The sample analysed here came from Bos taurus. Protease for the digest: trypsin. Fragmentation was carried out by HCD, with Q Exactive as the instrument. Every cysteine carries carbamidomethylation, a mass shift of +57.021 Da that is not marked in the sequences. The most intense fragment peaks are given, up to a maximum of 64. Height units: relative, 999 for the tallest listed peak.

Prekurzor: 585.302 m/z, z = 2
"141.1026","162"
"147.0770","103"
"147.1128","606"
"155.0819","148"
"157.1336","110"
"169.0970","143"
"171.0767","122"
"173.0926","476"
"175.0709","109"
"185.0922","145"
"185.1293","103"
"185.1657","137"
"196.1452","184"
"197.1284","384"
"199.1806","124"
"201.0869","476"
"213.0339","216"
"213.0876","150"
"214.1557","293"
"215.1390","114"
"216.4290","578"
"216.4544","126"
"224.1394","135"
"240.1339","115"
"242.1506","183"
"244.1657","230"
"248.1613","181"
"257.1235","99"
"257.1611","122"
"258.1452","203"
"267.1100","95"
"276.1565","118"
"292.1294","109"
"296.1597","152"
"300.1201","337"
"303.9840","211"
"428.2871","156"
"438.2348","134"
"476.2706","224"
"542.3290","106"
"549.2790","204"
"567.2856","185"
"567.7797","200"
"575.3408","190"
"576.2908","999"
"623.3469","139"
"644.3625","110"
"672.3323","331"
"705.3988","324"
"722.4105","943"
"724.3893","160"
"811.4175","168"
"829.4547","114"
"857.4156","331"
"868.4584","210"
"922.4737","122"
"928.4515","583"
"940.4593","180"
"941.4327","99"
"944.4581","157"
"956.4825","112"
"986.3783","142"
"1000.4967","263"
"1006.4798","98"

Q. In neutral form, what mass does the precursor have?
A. 1168.589 Da [(m/z − 1.00728) × 2].

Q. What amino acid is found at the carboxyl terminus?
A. Lysine (K).

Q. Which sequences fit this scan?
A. QLAGQSFYQK (confidence 99%)

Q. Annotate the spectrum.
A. y1 147.1128 | y3 438.2348 | y5 672.3323 | y7 857.4156 | y8 928.4515 | b2 242.1506 | y2-H2O 257.1611 | y2-NH3 258.1452 | b2-H2O 224.1394 | b3-NH3 296.1597 | b6-H2O 567.2856 | a2 214.1557 | precursor-H2O++ 576.2908 | int. AGQ 257.1235

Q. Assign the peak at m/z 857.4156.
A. Ion y7 is the peak at m/z 857.4156: the last 7 residues (GQSFYQK), charge 1+.